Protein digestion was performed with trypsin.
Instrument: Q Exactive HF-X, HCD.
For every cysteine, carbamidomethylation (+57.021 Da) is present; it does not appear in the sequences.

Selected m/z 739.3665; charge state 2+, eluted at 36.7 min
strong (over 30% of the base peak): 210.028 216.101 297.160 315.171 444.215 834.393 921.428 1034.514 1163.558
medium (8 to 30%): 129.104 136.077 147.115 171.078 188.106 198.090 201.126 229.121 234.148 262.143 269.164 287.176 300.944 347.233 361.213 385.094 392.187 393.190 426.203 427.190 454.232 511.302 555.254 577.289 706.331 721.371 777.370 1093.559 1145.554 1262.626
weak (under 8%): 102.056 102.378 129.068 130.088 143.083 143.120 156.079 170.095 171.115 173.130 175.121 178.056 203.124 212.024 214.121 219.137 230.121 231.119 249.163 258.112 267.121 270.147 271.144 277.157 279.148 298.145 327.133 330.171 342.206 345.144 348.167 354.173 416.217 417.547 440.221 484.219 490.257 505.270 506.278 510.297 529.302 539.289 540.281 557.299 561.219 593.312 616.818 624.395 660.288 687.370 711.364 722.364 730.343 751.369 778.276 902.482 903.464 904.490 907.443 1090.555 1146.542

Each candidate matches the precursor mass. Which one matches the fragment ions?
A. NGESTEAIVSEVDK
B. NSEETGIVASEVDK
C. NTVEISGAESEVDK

Answer: C
Count of matched b and y ions: 6 for A, 6 for B and 16 for C.

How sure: firm, 99%
Assignments:
147.115 y1+
262.143 y2+
361.213 y3+
490.257 y4+
577.289 y5+
706.331 y6+
777.370 y7+
834.393 y8+
921.428 y9+
1034.514 y10+
1163.558 y11+
1262.626 y12+
216.101 b2+
315.171 b3+
444.215 b4+
557.299 b5+
129.104 y1-H2O+
130.088 y1-NH3+
1145.554 y11-H2O+
198.090 b2-H2O+
297.160 b3-H2O+
298.145 b3-NH3+
426.203 b4-H2O+
427.190 b4-NH3+
539.289 b5-H2O+
188.106 a2+
287.176 a3+
416.217 a4+
529.302 a5+
129.068 int. GA
173.130 int. TV-CO
201.126 int. TV
229.121 int. VE
258.112 int. GAE
330.171 int. TVE
342.206 int. VEI
345.144 int. SGAE
102.056 imm E